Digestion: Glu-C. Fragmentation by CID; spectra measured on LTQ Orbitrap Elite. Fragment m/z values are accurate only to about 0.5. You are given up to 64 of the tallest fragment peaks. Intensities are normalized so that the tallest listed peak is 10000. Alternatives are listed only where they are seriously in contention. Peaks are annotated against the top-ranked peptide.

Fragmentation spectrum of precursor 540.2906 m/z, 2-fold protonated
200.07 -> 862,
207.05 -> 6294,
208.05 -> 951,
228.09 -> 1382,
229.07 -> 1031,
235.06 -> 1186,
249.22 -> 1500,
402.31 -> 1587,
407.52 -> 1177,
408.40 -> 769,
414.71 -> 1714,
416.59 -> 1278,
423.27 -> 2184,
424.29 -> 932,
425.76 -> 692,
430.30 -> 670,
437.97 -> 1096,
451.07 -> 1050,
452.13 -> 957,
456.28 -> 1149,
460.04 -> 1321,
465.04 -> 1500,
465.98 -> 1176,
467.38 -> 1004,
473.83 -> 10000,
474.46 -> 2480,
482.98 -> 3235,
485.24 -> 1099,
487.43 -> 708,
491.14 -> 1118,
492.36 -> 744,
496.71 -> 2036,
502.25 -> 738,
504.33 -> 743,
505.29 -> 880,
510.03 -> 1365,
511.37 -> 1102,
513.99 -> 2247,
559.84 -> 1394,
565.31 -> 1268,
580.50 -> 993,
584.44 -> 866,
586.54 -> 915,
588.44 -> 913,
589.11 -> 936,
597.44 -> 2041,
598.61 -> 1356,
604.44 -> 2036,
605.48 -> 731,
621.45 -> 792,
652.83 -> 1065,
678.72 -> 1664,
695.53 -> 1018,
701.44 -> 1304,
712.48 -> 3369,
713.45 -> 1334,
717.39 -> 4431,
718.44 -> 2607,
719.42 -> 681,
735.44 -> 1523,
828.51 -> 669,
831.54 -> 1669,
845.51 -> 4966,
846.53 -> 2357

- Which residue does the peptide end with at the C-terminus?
  Aspartate, i.e. D.

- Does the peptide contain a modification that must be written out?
  Modifications to report: none.

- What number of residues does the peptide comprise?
  It has 9 residues.

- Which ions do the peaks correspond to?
  207.05 (a2); 235.06 (b2); 249.22 (y2); 423.27 (y7++); 473.83 (b8++); 604.44 (b5); 605.48 (b5 13C); 701.44 (b6-NH3); 717.39 (y6); 828.51 (y7-NH3); 831.54 (b7); 845.51 (y7); 846.53 (y7 13C)

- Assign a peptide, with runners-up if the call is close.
  SFKKLNLDD - almost certain